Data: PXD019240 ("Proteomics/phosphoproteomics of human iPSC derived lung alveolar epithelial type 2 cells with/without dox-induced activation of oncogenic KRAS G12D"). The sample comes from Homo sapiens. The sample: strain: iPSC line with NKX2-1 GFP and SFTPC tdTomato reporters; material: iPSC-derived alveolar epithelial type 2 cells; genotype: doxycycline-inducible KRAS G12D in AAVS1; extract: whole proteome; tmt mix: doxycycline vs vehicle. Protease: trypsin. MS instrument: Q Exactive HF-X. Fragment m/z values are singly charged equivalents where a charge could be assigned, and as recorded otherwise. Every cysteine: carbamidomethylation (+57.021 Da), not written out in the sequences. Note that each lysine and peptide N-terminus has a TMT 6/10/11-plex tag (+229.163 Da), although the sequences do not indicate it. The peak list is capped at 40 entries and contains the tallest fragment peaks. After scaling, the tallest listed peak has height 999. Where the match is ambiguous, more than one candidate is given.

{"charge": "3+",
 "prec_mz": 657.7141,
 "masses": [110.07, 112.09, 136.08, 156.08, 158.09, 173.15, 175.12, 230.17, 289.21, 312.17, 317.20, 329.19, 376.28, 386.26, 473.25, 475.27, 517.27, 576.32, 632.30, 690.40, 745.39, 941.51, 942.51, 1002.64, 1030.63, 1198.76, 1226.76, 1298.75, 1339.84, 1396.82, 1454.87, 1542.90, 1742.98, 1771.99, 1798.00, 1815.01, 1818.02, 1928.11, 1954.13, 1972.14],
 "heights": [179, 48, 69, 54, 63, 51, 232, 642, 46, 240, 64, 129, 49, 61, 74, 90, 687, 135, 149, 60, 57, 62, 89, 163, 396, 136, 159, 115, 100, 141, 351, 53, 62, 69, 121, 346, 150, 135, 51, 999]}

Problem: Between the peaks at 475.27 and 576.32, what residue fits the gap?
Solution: Here the gap is 101.05, a match for threonine (T) with its residue mass of 101.05.

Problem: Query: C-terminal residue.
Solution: It is arginine (R).

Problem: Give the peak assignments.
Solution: 175.12 = y1 +R; 329.19 = y3 +PG; 517.27 = y5 +ST; 632.30 = y6 +N(deam); 745.39 = y7 +I; 941.51 = y9 +PV; 317.20 = b1 +S; 475.27 = b3 +GT; 576.32 = b4 +T; 1030.63 = b6 +PK; 1226.76 = b8 +PV; 1339.84 = b9 +I; 1454.87 = b10 +N(deam); 158.09 = y1-NH3; 312.17 = y3-NH3; 289.21 = a1; 1002.64 = a6; 1198.76 = a8; 112.09 = imm(R-NH3); 230.17 = whole tag

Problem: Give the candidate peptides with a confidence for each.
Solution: SGTTPKPVIN(deam)STPGR
Confidence in the match: 99%

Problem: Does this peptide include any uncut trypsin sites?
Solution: The peptide contains none.

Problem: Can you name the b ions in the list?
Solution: b1, b3, b4, b6, b8, b9 and b10.